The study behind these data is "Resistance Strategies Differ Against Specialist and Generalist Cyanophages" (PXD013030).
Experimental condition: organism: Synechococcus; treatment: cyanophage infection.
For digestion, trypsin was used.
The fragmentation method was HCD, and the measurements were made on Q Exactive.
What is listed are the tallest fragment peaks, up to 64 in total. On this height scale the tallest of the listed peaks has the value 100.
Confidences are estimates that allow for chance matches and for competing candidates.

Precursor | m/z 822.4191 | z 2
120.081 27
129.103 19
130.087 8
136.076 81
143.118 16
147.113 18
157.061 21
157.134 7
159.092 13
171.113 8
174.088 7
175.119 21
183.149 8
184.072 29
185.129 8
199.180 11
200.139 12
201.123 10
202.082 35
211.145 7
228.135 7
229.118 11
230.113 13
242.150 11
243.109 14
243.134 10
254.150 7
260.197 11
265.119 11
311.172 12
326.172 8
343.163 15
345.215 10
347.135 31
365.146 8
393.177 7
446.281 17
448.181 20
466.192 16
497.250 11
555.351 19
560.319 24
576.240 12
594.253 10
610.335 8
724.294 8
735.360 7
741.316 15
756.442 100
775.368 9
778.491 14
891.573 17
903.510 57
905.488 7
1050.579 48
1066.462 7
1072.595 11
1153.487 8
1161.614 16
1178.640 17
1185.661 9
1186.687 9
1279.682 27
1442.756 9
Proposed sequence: (cam)-GSYTQFFPVNWLK 0.70 or none of these 0.30
Precursor neutral mass: 1642.824 Da
Ions assigned: 756.442 y6, 136.076 immonium Y, 903.510 y7, 1050.579 y8, 202.082 b2, 347.135 b3-H2O, 184.072 b2-H2O, 120.081 immonium F, 1279.682 y10, 560.319 y4, 448.181 b4-H2O, 129.103 y1-H2O, 147.113 y1, 1178.640 y9, 446.281 y3, 466.192 b4, 1161.614 y9-NH3, 741.316 b6, 230.113 internal TQ, 159.092 immonium W, 311.172 internal PVN, 576.240 b5-H2O, 260.197 y2, 265.119 internal YT, 497.250 internal PVNW, 594.253 b5, 1442.756 y11, 365.146 b3, 610.335 internal PVNWL, 130.087 y1-NH3, 724.294 b6-NH3, 393.177 internal YTQ, 174.088 a2